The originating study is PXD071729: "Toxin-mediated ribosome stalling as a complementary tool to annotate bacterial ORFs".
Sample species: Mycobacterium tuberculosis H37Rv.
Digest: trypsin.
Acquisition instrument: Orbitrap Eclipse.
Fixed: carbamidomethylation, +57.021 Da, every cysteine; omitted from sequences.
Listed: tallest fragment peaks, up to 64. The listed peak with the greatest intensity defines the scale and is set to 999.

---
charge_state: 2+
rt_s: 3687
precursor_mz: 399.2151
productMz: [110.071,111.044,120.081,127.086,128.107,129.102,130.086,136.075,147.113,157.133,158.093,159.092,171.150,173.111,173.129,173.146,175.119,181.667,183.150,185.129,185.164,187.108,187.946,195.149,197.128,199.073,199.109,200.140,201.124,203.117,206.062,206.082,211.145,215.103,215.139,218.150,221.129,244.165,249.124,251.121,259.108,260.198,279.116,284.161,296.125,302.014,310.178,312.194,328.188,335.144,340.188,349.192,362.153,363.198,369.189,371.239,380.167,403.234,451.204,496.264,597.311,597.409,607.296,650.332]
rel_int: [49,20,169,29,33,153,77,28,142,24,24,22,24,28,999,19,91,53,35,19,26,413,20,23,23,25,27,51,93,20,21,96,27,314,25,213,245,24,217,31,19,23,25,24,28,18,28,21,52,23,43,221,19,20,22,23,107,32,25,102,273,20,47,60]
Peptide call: SLTFMAK (confidence 99%)
Modified residues: none | Mass error: +0.4 ppm | Explained intensity: 62% | Protein: Probable glutamine synthetase GlnA4 (Glutamine synthase) (GS-II) (glnA4, I6X5K1) | Residues: 249-255 | Observed mass: 796.416 Da | Residues the ladder does not order: S1-L2
Peaks accounted for:
* 173.129 = a2
* 597.311 = y5
* 221.129 = internal TF-CO
* 349.192 = y3
* 249.124 = internal TF
* 218.150 = y2
* 120.081 = F immonium
* 129.102 = y1-H2O
* 147.113 = y1
* 380.167 = internal TFM
* 496.264 = y4
* 201.124 = b2
* 130.086 = y1-NH3
* 200.140 = y2-H2O
* 251.121 = internal FM-CO
* 279.116 = internal FM
* 451.204 = internal TFMA
* 215.139 = internal LT
* 284.161 = b3-H2O
* 197.128 = internal LT-H2O
* 362.153 = internal TFM-H2O